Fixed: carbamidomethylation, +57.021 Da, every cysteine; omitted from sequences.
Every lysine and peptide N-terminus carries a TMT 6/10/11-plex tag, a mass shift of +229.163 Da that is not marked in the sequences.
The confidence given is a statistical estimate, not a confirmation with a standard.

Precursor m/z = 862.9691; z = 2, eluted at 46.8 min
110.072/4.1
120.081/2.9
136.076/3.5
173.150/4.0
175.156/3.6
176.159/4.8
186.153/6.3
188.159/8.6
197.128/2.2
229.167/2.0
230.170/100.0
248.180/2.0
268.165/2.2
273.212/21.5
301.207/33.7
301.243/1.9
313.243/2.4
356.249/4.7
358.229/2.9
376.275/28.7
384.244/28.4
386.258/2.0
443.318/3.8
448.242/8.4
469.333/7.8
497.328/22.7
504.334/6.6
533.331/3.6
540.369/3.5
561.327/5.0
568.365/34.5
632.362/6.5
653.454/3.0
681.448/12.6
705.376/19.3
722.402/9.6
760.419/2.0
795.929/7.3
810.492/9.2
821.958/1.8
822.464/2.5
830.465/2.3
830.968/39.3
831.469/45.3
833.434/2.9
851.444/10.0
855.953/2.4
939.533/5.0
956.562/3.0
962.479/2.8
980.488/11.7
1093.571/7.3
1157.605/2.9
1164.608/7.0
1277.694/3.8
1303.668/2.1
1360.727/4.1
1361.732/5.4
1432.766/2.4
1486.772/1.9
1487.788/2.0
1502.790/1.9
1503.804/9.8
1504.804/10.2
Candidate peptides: {"AM[Oxidation]LAIEEW[Dioxidation]QK": "90%"}
Mods: oxidation on M2 and dioxidation on W8; Elemental formula: C71[13C]8H127N15[15N]2O23S; Theoretical neutral mass: 1723.9221 Da; Precursor mass error: +0.9 ppm; Intensity explained: 79%; Bond coverage: 9 of 9; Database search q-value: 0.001; Precursor neutral mass: 1723.924 Da; Order not shown by the fragments: none
Matched peaks: 230.170 intact tag, 273.212 a1, 301.207 b1, 376.275 y1, 384.244 b2-CH4SO, 448.242 b2, 497.328 b3-CH4SO, 504.334 y2, 533.331 a3, 561.327 b3, 568.365 b4-CH4SO, 632.362 b4, 681.448 b5-CH4SO, 705.376 y3-NH3, 722.402 y3, 810.492 b6-CH4SO, 830.968 prec-CH4SO^2+, 831.469 prec-CH4SO^2+ isotope, 833.434 y4-H2O, 851.444 y4, 939.533 b7-CH4SO, 962.479 y5-H2O, 980.488 y5, 1093.571 y6, 1157.605 b8-CH4SO, 1164.608 y7, 1277.694 y8, 1360.727 y9-CH4SO, 1361.732 y9-CH4SO isotope

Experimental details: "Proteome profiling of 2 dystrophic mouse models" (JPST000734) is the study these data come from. The sample was sourced from Mus musculus. The sample: strain: C57BL/6 background; material: tibialis anterior muscle; health: mixed: healthy and Duchenne muscular dystrophy models; multiplexed genotypes: wild type, mdx, mdx52 (3 mice each); fraction: IEF fraction 57. Enzyme: trypsin. The instrument was Q Exactive, and the fragmentation method was HCD.